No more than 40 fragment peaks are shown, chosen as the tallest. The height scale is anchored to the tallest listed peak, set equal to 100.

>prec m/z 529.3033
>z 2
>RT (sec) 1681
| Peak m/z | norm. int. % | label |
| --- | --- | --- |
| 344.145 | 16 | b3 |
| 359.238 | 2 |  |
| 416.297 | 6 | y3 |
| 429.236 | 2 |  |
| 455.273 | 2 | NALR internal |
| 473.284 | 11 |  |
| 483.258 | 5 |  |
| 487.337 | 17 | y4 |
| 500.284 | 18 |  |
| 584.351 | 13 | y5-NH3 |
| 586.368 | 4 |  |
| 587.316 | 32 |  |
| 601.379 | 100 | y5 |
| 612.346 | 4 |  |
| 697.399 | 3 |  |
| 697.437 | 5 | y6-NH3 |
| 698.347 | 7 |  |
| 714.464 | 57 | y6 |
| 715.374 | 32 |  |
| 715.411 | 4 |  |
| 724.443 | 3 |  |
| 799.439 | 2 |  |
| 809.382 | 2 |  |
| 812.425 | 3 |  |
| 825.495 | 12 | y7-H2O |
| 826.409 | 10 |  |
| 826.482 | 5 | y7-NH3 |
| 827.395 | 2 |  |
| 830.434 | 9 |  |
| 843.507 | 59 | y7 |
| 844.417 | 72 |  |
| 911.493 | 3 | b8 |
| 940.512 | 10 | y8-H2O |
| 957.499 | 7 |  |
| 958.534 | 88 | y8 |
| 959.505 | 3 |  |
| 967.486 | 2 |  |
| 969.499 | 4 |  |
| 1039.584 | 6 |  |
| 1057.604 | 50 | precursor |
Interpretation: VDEINALRK, very strong, 99%
Calculated monoisotopic mass: 1056.5928 Da; Mass error: -0.7 ppm; Explained intensity: 64%; Precursor neutral mass: 1056.592 Da

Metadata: Material from Chryseobacterium nematophagum was analysed. Sample details: material: culture supernatant (secreted proteins); genotype: wild type; time: overnight culture; extract: TCA precipitation. Digestion enzyme: trypsin. The instrument in this experiment was timsTOF HT.